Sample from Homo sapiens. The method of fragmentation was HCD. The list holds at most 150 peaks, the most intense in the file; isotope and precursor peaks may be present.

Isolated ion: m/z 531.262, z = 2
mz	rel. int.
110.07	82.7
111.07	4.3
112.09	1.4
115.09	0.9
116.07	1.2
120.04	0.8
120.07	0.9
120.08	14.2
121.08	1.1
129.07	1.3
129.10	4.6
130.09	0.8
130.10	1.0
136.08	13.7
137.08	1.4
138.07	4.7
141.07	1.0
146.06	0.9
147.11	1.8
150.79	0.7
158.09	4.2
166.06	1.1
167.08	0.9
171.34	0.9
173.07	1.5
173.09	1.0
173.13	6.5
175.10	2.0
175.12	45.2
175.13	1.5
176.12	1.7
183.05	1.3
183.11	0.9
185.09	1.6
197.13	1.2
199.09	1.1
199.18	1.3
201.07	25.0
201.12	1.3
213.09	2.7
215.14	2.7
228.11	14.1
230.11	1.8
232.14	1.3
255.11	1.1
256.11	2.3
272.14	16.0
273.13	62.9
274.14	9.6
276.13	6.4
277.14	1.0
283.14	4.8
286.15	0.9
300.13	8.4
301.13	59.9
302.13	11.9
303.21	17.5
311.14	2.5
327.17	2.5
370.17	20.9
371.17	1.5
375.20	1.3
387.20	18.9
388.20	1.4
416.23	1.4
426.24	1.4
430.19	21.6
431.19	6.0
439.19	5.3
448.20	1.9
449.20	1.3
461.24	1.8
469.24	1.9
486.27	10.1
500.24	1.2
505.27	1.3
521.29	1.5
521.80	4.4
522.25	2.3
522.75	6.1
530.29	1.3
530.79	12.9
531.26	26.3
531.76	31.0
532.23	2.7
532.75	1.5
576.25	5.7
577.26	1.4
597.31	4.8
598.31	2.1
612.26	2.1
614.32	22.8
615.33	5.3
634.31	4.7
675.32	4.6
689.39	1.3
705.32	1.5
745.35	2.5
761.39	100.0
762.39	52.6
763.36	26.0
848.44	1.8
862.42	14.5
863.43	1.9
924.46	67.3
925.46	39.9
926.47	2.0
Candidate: HYFQVPDR (confidence 0.99)
Modified residues: none
Formula: C49H68N14O13
Intensity explained: 77%
Backbone bonds with an ion: 6 of 7
Order not shown by the fragments: P6-D7
Fragment assignments:
ion	m/z
y6	761.39
immonium H	110.07
y7	924.46
a2	273.13
b2	301.13
y6 iso1	762.39
y1	175.12
y7 iso1	925.46
parent 2+ iso1	531.76
parent 2+	531.26
y5	614.32
b3-H2O	430.19
y3-NH3	370.17
y3	387.20
immonium F	120.08
immonium Y	136.08
b2 iso1	302.13
y4	486.27
a2 iso1	274.14
internal FQ	276.13
b3-H2O iso1	431.19
b4	576.25
y5 iso1	615.33
internal YFQ	439.19
internal YF-CO	283.14
b5	675.32
immonium H iso1	111.07
y1-NH3	158.09
internal PD	213.09
internal YF	311.14
parent-H2O 2+	522.25
y7 iso2	926.47
b3	448.20
y4-NH3	469.24
y1 iso1	176.12
internal PD-CO	185.09
y3-NH3 iso1	371.17
y3 iso1	388.20
immonium R-NH3	112.09
b4 iso1	577.26
immonium Y iso1	137.08
internal FQV	375.20
internal VP	197.13
immonium F iso1	121.08
internal FQ iso1	277.14